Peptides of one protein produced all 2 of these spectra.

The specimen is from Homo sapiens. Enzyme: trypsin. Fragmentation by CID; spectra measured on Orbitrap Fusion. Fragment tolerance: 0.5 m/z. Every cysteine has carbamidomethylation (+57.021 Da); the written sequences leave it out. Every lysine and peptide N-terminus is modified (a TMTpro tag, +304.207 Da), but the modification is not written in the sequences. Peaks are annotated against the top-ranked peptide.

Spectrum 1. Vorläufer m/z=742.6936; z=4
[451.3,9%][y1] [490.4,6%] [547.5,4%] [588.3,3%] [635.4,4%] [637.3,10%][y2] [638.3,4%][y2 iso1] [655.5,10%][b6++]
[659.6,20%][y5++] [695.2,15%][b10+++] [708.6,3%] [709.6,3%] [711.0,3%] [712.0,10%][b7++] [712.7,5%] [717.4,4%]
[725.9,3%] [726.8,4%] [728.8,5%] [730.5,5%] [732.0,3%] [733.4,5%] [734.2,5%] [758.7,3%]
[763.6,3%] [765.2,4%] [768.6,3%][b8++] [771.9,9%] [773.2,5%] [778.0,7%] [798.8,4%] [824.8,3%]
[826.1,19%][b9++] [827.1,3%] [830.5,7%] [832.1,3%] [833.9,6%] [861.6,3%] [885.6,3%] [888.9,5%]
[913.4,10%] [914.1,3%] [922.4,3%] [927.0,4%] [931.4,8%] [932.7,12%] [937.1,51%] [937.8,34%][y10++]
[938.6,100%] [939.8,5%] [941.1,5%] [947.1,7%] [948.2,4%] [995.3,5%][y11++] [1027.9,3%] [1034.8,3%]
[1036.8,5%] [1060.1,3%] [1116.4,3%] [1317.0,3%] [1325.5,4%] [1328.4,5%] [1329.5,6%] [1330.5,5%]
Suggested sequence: KIENSELLDKFTWK
Match confidence: firm
Not ruled out: nothing close

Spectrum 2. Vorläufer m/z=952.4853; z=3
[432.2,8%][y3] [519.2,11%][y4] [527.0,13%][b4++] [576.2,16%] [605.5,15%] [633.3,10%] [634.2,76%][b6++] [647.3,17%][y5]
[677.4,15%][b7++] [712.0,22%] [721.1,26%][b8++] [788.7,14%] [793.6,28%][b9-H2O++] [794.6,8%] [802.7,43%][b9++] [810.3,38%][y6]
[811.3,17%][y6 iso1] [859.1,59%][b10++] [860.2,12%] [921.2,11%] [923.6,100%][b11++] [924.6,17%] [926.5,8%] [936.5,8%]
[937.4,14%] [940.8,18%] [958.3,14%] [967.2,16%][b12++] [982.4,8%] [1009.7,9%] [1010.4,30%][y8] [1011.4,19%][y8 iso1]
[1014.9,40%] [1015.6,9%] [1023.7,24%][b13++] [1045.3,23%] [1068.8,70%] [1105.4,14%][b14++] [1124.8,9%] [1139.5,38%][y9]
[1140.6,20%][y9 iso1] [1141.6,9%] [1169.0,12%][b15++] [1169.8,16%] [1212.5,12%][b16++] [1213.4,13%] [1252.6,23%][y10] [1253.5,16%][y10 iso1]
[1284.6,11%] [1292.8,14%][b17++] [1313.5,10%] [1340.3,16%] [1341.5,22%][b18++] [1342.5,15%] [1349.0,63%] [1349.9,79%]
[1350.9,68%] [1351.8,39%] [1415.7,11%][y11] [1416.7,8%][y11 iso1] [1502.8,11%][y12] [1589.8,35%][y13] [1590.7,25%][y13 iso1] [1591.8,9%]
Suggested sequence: KNSNVDSSYLESLYQSCPR
Match confidence: firm
Not ruled out: nothing close

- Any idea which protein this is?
  Zinc finger CCCH-type antiviral protein 1 (ZC3HAV1, Q7Z2W4).

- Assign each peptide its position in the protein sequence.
  KNSNVDSSYLESLYQSCPR (629-647), KIENSELLDKFTWK (761-774).

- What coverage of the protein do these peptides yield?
  They account for 33 of the protein's 902 residues (4%).